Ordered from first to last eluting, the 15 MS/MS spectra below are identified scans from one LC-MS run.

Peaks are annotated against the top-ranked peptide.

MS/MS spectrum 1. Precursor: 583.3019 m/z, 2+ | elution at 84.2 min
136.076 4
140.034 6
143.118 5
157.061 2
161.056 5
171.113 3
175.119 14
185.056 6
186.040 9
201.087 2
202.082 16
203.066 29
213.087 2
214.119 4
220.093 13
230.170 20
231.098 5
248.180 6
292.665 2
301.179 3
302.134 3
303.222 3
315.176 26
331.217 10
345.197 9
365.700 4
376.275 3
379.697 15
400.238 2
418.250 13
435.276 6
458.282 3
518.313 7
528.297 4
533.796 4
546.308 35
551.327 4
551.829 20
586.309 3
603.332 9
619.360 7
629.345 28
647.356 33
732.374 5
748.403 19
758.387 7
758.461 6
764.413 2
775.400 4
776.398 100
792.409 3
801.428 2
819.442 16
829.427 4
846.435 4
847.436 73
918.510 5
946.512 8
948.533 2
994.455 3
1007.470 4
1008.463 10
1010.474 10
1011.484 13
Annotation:
220.093 → y2 +NS
331.217 → b1 +(+229.16)-T
418.250 → b2 +S
546.308 → b3 +Q
647.356 → b4 +T
776.398 → b5 +E
847.436 → b6 +A
946.512 → b7 +V
202.082 → y2-H2O
203.066 → y2-NH3
302.134 → y3-NH3
400.238 → b2-H2O
528.297 → b3-H2O
629.345 → b4-H2O
758.387 → b5-H2O
829.427 → b6-H2O
303.222 → a1
518.313 → a3
619.360 → a4
748.403 → a5
819.442 → a6
918.510 → a7
143.118 → int(AV-CO)
171.113 → int(AV)
201.087 → int(EA)
213.087 → int(TE-H2O)
214.119 → int(VN)
231.098 → int(TE)
230.170 → intact tag
Best match: (+229.16)-TSQTEAVNS, very likely, 90%
Precursor mass error: +5.8 ppm | Explained intensity: 67% | From protein: Spermatogenesis-associated serine-rich protein 2 (SPATS2, Q86XZ4) | Residues the ladder does not order: N8-S9

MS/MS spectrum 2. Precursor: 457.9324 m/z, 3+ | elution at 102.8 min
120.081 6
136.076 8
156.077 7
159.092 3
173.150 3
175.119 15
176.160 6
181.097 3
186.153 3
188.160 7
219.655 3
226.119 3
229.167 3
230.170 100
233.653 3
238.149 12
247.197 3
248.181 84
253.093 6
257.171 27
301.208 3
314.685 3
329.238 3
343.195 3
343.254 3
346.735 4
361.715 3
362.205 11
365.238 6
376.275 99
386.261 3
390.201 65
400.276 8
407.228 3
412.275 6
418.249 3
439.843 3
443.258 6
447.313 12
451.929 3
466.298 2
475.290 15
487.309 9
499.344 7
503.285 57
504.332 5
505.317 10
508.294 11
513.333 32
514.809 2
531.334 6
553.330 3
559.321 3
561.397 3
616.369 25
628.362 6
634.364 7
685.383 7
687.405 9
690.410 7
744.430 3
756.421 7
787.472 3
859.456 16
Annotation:
376.275 → y1 +K(+229.16)
513.333 → y2 +H
257.171 → y2++
628.362 → y3 +D
314.685 → y3++
685.383 → y4 +G
343.195 → y4++
756.421 → y5 +A
390.201 → b1 +(+229.16)-C(+57.02)
503.285 → b2 +I
616.369 → b3 +L
687.405 → b4 +A
744.430 → b5 +G
859.456 → b6 +D
362.205 → a1
475.290 → a2
451.929 → p-H2O+++
253.093 → int(DH)
230.170 → intact tag
Best match: (+229.16)-C(+57.02)ILAGDHK(+229.16), near certain, 99%
Precursor mass error: +0.6 ppm | Explained intensity: 61% | From protein: DNA-binding protein SMUBP-2 (IGHMBP2, P38935) | Residues the ladder does not order: none

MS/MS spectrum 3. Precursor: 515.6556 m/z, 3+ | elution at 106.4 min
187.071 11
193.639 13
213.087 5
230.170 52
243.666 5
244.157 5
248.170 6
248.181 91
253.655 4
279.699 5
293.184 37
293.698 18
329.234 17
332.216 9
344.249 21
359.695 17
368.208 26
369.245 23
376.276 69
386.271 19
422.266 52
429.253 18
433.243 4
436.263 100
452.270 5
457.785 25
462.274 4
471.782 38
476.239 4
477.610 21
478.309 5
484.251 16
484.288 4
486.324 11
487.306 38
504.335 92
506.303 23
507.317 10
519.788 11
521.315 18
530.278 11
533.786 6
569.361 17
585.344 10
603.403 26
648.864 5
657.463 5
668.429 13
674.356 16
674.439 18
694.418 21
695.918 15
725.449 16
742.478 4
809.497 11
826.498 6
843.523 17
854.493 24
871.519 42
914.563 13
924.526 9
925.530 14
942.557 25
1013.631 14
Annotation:
376.276 → y1 +K(+229.16)
504.335 → y2 +Q
603.403 → y3 +V
674.439 → y4 +A
386.271 → b1 +(+229.16)-R
193.639 → b1++
293.698 → b3++ +LS
742.478 → b5 +VG
871.519 → b6 +E
436.263 → b6++
942.557 → b7 +A
471.782 → b7++
521.315 → b8++ +V
585.344 → b9++ +Q
486.324 → y2-H2O
487.306 → y2-NH3
244.157 → y2-NH3++
569.361 → b3-NH3
668.429 → b4-NH3
725.449 → b5-NH3
854.493 → b6-NH3
925.530 → b7-NH3
843.523 → a6
914.563 → a7
187.071 → int(GE)
230.170 → intact tag
Best match: (+229.16)-RLSVGEAVQK(+229.16), near certain, 99%
Precursor mass error: -0.1 ppm | Explained intensity: 55% | From protein: Envoplakin (EVPL, Q92817) | Residues the ladder does not order: L2-S3, V4-G5

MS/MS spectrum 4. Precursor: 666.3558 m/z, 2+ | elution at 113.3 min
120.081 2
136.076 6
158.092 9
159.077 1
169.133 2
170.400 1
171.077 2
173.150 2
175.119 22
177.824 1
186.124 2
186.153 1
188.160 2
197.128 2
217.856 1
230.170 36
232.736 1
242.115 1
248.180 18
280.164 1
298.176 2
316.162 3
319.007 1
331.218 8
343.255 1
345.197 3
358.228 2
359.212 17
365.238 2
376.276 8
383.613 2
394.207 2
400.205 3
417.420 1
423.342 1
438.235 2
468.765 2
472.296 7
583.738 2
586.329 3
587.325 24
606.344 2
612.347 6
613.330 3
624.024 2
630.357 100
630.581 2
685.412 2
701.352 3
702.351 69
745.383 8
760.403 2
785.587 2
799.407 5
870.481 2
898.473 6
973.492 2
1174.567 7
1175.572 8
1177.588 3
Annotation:
175.119 → y1 +R
630.357 → y6
745.383 → y7 +D
973.492 → y9 +LD
359.212 → b1 +(+229.16)-E
472.296 → b2 +L
587.325 → b3 +D
702.351 → b4 +D
799.407 → b5 +P
898.473 → b6 +V
158.092 → y1-NH3
316.162 → y3-NH3
612.347 → y6-H2O
613.330 → y6-NH3
331.218 → a1
870.481 → a6
159.077 → int(SA)
169.133 → int(PV-CO)
197.128 → int(PV)
280.164 → int(PVT-H2O)
298.176 → int(PVT)
230.170 → intact tag
Best match: (+229.16)-ELDDPVTSAR, near certain, 99%
Precursor mass error: +2.9 ppm | Explained intensity: 76% | From protein: Arf-GAP with Rho-GAP domain, ANK repeat and PH domain-containing protein 3 (ARAP3, Q8WWN8) | Residues the ladder does not order: T7-A9

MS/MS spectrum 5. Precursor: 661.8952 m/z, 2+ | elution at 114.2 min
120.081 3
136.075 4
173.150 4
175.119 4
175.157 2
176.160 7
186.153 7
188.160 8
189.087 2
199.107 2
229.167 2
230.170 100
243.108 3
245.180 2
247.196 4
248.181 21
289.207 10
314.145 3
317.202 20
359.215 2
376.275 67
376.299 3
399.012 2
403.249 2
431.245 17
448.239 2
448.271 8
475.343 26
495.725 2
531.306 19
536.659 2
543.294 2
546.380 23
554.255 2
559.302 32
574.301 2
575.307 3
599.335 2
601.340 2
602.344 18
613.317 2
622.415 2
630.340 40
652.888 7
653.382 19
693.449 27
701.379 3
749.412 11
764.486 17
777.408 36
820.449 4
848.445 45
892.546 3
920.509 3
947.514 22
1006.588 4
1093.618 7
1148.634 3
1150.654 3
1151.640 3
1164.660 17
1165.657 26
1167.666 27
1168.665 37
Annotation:
376.275 → y1 +K(+229.16)
475.343 → y2 +V
546.380 → y3 +A
693.449 → y4 +F
764.486 → y5 +A
892.546 → y6 +Q
1006.588 → y7 +N
317.202 → b1 +(+229.16)-S
431.245 → b2 +N
559.302 → b3 +Q
630.340 → b4 +A
777.408 → b5 +F
848.445 → b6 +A
947.514 → b7 +V
613.317 → b4-NH3
289.207 → a1
403.249 → a2
531.306 → a3
602.344 → a4
749.412 → a5
820.449 → a6
652.888 → p-H2O++
653.382 → p-NH3++
243.108 → int(NQ)
314.145 → int(NQA)
120.081 → immonium F
230.170 → intact tag
Best match: (+229.16)-SNQAFAVK(+229.16), near certain, 99%
Precursor mass error: -0.1 ppm | Explained intensity: 71% | From protein: Ribosomal protein S6 kinase alpha-5 (RPS6KA5, O75582) | Residues the ladder does not order: none

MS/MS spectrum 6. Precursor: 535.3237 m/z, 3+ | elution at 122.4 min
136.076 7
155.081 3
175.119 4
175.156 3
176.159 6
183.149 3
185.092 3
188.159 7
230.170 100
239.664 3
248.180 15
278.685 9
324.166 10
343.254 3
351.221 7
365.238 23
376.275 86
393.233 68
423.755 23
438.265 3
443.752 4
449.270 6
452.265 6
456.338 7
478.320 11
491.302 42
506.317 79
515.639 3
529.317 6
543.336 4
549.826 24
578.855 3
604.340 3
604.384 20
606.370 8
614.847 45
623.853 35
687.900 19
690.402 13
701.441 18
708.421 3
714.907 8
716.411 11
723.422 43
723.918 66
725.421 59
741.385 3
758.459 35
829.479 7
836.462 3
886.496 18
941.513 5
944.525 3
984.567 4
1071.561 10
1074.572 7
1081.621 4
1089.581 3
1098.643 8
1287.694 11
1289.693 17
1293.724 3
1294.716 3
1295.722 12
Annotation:
376.275 → y1 +K(+229.16)
491.302 → y2 +D
604.384 → y3 +L
701.441 → y4 +P
351.221 → y4++
758.459 → y5 +G
1098.643 → y8 +PSR
549.826 → y8++
606.370 → y9++ +I
393.233 → b1 +(+229.16)-Y
506.317 → b2 +I
690.402 → b4 +PS
423.755 → b5++ +R
452.265 → b6++ +G
614.847 → b9++ +PLD
449.270 → y6-NH3++
984.567 → y7-NH3
1081.621 → y8-NH3
829.479 → b5-NH3
886.496 → b6-NH3
443.752 → b6-NH3++
365.238 → a1
478.320 → a2
529.317 → p-H2O+++
155.081 → int(GP)
185.092 → int(PS)
136.076 → immonium Y
230.170 → intact tag
Best match: (+229.16)-YIPSRGPLDK(+229.16), near certain, 99%
Precursor mass error: -0.4 ppm | Explained intensity: 62% | From protein: Large ribosomal subunit protein uL16 (RPL10, P27635) | Residues the ladder does not order: P3-S4

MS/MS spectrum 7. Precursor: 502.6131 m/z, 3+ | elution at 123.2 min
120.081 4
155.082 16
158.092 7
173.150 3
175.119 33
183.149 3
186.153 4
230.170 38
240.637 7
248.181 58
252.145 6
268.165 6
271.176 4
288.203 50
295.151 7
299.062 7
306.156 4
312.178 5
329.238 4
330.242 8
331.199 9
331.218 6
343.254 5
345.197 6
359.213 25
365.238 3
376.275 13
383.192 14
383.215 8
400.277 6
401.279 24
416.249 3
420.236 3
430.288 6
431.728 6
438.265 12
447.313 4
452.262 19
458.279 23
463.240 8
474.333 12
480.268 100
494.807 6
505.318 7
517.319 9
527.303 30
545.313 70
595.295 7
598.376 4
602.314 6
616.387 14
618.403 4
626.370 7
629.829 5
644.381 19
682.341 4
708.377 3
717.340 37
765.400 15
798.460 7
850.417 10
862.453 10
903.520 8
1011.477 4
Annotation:
175.119 → y1 +R
312.178 → y2 +H
383.215 → y3 +A
480.268 → y4 +P
240.637 → y4++
595.295 → y5 +D
708.377 → y6 +L
765.400 → y7 +G
862.453 → y8 +P
431.728 → y8++
359.213 → b1 +(+229.16)-E
458.279 → b2 +V
545.313 → b3 +S
644.381 → b4 +V
798.460 → b6 +PG
158.092 → y1-NH3
295.151 → y2-NH3
463.240 → y4-NH3
527.303 → b3-H2O
626.370 → b4-H2O
331.218 → a1
430.288 → a2
517.319 → a3
616.387 → a4
155.082 → int(PG)
268.165 → int(PGL)
306.156 → int(PAH)
383.192 → int(PGLD)
230.170 → intact tag
Best match: (+229.16)-EVSVPGLDPAHR, near certain, 99%
Precursor mass error: -1.7 ppm | Explained intensity: 58% | From protein: Tenascin-X (TNXB, P22105) | Residues the ladder does not order: none

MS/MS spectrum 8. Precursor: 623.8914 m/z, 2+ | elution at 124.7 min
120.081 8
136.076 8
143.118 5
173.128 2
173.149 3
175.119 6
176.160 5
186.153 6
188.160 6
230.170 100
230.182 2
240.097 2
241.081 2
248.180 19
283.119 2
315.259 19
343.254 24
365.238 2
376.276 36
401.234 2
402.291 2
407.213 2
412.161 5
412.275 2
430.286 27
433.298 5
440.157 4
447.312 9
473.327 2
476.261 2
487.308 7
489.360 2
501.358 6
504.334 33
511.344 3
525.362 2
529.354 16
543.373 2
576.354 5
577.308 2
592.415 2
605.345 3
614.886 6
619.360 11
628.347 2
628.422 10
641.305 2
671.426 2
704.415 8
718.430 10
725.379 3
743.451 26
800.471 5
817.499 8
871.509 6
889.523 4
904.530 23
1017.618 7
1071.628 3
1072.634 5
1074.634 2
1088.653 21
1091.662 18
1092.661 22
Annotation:
376.276 → y1 +K(+229.16)
504.334 → y2 +Q
619.360 → y3 +D
718.430 → y4 +V
817.499 → y5 +V
904.530 → y6 +S
343.254 → b1 +(+229.16)-L
430.286 → b2 +S
529.354 → b3 +V
628.422 → b4 +V
743.451 → b5 +D
871.509 → b6 +Q
487.308 → y2-NH3
800.471 → y5-NH3
412.275 → b2-H2O
511.344 → b3-H2O
315.259 → a1
402.291 → a2
501.358 → a3
614.886 → p-H2O++
230.170 → intact tag
Best match: (+229.16)-LSVVDQK(+229.16), near certain, 99%
Precursor mass error: -1.3 ppm | Explained intensity: 63% | From protein: Something about silencing protein 10 (UTP3, Q9NQZ2) | Residues the ladder does not order: none

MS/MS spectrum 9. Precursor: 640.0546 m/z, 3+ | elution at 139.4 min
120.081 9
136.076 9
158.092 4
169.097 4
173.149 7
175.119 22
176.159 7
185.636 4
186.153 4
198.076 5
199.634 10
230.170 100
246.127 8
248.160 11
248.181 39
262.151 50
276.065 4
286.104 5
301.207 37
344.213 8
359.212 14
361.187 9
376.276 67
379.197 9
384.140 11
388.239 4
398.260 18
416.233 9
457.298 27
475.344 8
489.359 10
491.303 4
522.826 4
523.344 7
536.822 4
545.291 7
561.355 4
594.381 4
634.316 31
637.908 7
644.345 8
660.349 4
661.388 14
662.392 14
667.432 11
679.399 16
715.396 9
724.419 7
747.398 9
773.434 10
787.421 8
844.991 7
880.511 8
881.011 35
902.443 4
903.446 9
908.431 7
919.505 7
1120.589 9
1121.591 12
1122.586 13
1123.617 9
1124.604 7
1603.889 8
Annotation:
376.276 → y1 +K(+229.16)
489.359 → y2 +L
637.908 → y7++
416.233 → b2 +(+229.16)-GE
644.345 → b4 +VE
536.822 → b6++ +AK(+229.16)
388.239 → a2
230.170 → intact tag
Best match: (+229.16)-GEVEAK(+229.16)VEELK(+229.16), very likely, 85%
Precursor mass error: +1.5 ppm | Explained intensity: 25% | From protein: Protein HTATIP2 (HTATIP2, Q9BUP3) | Residues the ladder does not order: G1-E2, V3-E4, A5-K6, V7-E9

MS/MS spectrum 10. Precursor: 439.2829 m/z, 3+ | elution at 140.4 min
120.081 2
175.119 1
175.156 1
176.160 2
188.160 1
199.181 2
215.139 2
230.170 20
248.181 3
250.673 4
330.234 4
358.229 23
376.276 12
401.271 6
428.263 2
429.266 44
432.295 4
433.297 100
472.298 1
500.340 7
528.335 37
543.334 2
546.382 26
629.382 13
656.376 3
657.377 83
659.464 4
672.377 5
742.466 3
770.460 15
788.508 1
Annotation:
376.276 → y1 +K(+229.16)
433.297 → y2 +G
546.382 → y3 +L
659.464 → y4 +L
330.234 → y4++
788.508 → y5 +E
358.229 → b1 +(+229.16)-Q
429.266 → b2 +A
528.335 → b3 +V
657.377 → b4 +E
770.460 → b5 +L
401.271 → a2
500.340 → a3
629.382 → a4
742.466 → a5
230.170 → intact tag
Best match: (+229.16)-QAVELLGK(+229.16), near certain, 99%
Precursor mass error: -0.6 ppm | Explained intensity: 92% | From protein: Gamma-soluble NSF attachment protein (NAPG, Q99747) | Residues the ladder does not order: none

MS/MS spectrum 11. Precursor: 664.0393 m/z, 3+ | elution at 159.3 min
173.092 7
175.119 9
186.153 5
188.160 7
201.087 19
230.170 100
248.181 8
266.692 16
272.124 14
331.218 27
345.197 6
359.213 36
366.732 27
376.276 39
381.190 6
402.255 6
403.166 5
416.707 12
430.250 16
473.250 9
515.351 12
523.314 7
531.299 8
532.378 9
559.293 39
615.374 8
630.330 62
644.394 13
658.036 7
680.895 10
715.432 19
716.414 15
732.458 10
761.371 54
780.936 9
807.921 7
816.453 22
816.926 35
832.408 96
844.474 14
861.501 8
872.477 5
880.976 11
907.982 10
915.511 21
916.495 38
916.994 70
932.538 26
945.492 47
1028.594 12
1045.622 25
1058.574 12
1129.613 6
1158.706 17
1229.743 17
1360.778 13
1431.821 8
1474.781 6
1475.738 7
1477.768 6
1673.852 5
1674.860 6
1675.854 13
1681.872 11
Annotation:
376.276 → y1 +K(+229.16)
532.378 → y2 +R
266.692 → y2++
732.458 → y4 +AE
366.732 → y4++
861.501 → y5 +E
932.538 → y6 +A
1045.622 → y7 +L
523.314 → y7++
1158.706 → y8 +L
1229.743 → y9 +A
615.374 → y9++
1360.778 → y10 +M
680.895 → y10++
1431.821 → y11 +A
716.414 → y11++
780.936 → y12++ +E
816.453 → y13++ +A
359.213 → b1 +(+229.16)-E
430.250 → b2 +A
559.293 → b3 +E
630.330 → b4 +A
761.371 → b5 +M
832.408 → b6 +A
945.492 → b7 +L
1058.574 → b8 +L
1129.613 → b9 +A
807.921 → b13++
515.351 → y2-NH3
644.394 → y3-NH3
715.432 → y4-NH3
844.474 → y5-NH3
915.511 → y6-NH3
1028.594 → y7-NH3
402.255 → a2
531.299 → a3
658.036 → p-H2O+++
173.092 → int(AE-CO)
201.087 → int(AE)
272.124 → int(AEA)
403.166 → int(AEAM)
230.170 → intact tag
Best match: (+229.16)-EAEAMALLAEAERK(+229.16), near certain, 99%
Precursor mass error: -0.5 ppm | Explained intensity: 75% | From protein: Alpha-soluble NSF attachment protein (NAPA, P54920) | Residues the ladder does not order: A11-E12

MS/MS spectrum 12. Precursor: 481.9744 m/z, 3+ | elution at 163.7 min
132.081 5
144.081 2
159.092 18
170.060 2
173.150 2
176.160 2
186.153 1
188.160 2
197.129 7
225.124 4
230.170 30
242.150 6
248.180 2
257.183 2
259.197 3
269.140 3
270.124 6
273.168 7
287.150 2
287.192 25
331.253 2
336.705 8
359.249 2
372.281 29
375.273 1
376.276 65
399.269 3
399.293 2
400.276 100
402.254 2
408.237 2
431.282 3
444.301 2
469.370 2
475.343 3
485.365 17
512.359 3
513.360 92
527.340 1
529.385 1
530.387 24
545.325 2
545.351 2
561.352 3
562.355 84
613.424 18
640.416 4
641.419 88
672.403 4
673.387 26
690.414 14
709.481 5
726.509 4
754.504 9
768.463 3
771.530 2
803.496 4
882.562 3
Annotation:
376.276 → y1 +K(+229.16)
562.355 → y2 +W
690.414 → y3 +Q
803.496 → y4 +L
402.254 → y4++
287.192 → b1 +(+229.16)-G
400.276 → b2 +L
513.360 → b3 +L
641.419 → b4 +Q
754.504 → b5 +L
882.562 → b6 +Q
359.249 → y1-NH3
545.325 → y2-NH3
273.168 → y2-NH3++
672.403 → y3-H2O
673.387 → y3-NH3
259.197 → a1
372.281 → a2
485.365 → a3
613.424 → a4
726.509 → a5
242.150 → int(LQ)
159.092 → immonium W
230.170 → intact tag
Best match: (+229.16)-GLLQLQWK(+229.16), near certain, 99%
Precursor mass error: -0.1 ppm | Explained intensity: 85% | From protein: Mitochondrial import receptor subunit TOM70 (TOMM70, O94826) | Residues the ladder does not order: none

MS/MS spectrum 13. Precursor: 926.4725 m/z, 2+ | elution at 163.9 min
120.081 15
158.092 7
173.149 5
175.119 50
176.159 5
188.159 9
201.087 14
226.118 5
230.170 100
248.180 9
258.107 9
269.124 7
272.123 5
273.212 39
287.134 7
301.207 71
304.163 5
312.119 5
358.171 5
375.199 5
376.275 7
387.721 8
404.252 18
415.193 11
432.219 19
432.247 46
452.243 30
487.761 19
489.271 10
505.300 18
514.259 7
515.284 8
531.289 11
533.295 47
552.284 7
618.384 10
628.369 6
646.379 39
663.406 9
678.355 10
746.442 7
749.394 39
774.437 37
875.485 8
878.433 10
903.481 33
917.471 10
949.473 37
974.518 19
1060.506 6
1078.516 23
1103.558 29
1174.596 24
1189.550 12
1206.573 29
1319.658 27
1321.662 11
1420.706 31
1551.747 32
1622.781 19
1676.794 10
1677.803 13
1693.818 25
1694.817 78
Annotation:
175.119 → y1 +R
304.163 → y2 +E
375.199 → y3 +A
432.219 → y4 +G
531.289 → y5 +V
678.355 → y6 +F
749.394 → y7 +A
878.433 → y8 +E
949.473 → y9 +A
1078.516 → y10 +E
1206.573 → y11 +Q
1319.658 → y12 +L
1420.706 → y13 +T
1551.747 → y14 +M
301.207 → b1 +(+229.16)-A
432.247 → b2 +M
533.295 → b3 +T
646.379 → b4 +L
774.437 → b5 +Q
903.481 → b6 +E
974.518 → b7 +A
1103.558 → b8 +E
1174.596 → b9 +A
1321.662 → b10 +F
158.092 → y1-NH3
287.134 → y2-NH3
358.171 → y3-NH3
415.193 → y4-NH3
514.259 → y5-NH3
1060.506 → y10-H2O
1189.550 → y11-NH3
515.284 → b3-H2O
628.369 → b4-H2O
273.212 → a1
404.252 → a2
505.300 → a3
618.384 → a4
746.442 → a5
875.485 → a6
917.471 → p-H2O++
201.087 → int(EA)
258.107 → int(QE)
272.123 → int(AEA)
120.081 → immonium F
230.170 → intact tag
Best match: (+229.16)-AMTLQEAEAFVGAER, near certain, 99%
Precursor mass error: -5.1 ppm | Explained intensity: 78% | From protein: Plexin-B2 (PLXNB2, O15031) | Residues the ladder does not order: none

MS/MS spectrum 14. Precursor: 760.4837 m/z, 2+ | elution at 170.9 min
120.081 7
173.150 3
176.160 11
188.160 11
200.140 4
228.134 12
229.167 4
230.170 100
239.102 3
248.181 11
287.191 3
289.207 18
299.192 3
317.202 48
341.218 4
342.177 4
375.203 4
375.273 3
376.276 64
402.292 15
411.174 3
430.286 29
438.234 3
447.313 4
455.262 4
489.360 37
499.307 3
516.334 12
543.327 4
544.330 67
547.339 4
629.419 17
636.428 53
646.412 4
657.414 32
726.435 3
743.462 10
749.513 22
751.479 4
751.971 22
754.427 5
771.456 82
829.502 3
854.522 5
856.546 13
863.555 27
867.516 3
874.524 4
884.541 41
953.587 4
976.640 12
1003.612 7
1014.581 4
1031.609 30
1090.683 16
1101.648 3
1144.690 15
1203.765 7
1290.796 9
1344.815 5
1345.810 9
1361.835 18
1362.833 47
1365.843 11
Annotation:
376.276 → y1 +K(+229.16)
489.360 → y2 +L
636.428 → y3 +F
749.513 → y4 +I
863.555 → y5 +N
976.640 → y6 +L
1090.683 → y7 +N
1203.765 → y8 +L
317.202 → b1 +(+229.16)-S
430.286 → b2 +L
544.330 → b3 +N
657.414 → b4 +L
771.456 → b5 +N
884.541 → b6 +I
1031.609 → b7 +F
1144.690 → b8 +L
754.427 → b5-NH3
867.516 → b6-NH3
1014.581 → b7-NH3
289.207 → a1
402.292 → a2
516.334 → a3
629.419 → a4
743.462 → a5
856.546 → a6
1003.612 → a7
751.479 → p-H2O++
751.971 → p-NH3++
200.140 → int(LN-CO)
228.134 → int(LN)
341.218 → int(LNL)
342.177 → int(NLN)
375.203 → int(NIF)
455.262 → int(LNLN)
120.081 → immonium F
230.170 → intact tag
Best match: (+229.16)-SLNLNIFLK(+229.16), near certain, 99%
Precursor mass error: -0.7 ppm | Explained intensity: 81% | From protein: Inverted formin-2 (INF2, Q27J81) | Residues the ladder does not order: none

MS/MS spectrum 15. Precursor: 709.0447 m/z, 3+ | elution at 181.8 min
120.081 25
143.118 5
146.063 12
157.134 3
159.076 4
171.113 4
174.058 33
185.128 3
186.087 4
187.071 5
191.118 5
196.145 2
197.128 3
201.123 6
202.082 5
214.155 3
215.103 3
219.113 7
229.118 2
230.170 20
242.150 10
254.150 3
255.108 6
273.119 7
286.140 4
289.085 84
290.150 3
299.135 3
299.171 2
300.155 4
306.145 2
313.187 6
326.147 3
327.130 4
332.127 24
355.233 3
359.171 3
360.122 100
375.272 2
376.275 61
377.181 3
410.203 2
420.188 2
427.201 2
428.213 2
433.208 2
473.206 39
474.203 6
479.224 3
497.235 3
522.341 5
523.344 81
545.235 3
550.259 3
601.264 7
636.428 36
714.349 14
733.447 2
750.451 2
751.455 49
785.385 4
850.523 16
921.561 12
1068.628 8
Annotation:
376.275 → y1 +K(+229.16)
523.344 → y2 +F
636.428 → y3 +L
751.455 → y4 +D
850.523 → y5 +V
921.561 → y6 +A
1068.628 → y7 +F
174.058 → b1 +(+42.01)-M
289.085 → b2 +D
360.122 → b3 +A
473.206 → b4 +L
601.264 → b5 +Q
714.349 → b6 +L
785.385 → b7 +A
733.447 → y4-H2O
146.063 → a1
332.127 → a3
143.118 → int(AV-CO)
157.134 → int(AL-CO)
159.076 → int(SA)
171.113 → int(AV)
185.128 → int(AL)
186.087 → int(AN)
187.071 → int(DA)
191.118 → int(AF-CO)
201.123 → int(DL-CO)
202.082 → int(NS)
214.155 → int(LQ-CO)
215.103 → int(VD)
219.113 → int(AF)
229.118 → int(DL)
242.150 → int(LQ)
255.108 → int(ANS-H2O)
273.119 → int(ANS)
286.140 → int(AVD)
290.150 → int(AFA)
299.171 → int(LAN)
300.155 → int(DAL)
306.145 → int(SAF)
313.187 → int(ALQ)
355.233 → int(LQL)
377.181 → int(SAFA)
420.188 → int(NSAF)
428.213 → int(DALQ)
433.208 → int(FAVD)
120.081 → immonium F
230.170 → intact tag
Best match: (+42.01)-MDALQLANSAFAVDLFK(+229.16), near certain, 99%
Precursor mass error: -0.3 ppm | Explained intensity: 93% | From protein: Serpin B5 (SERPINB5, P36952) | Residues the ladder does not order: N8-A10

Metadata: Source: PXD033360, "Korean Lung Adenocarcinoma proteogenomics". Biological source: Homo sapiens. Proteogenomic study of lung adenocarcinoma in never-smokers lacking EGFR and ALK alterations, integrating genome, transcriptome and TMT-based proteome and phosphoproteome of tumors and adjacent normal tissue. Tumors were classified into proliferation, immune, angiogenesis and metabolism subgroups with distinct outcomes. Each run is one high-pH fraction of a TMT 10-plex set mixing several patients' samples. Conditions of this sample: material: lung tissue; clinical group: never-smoker lung adenocarcinoma without EGFR or ALK alteration; extract: tryptic peptides, high-pH reversed-phase fraction, global proteome; fraction: 8. The proteins were cleaved with trypsin. The peptide ions were fragmented by HCD; the mass spectrometer was Q Exactive.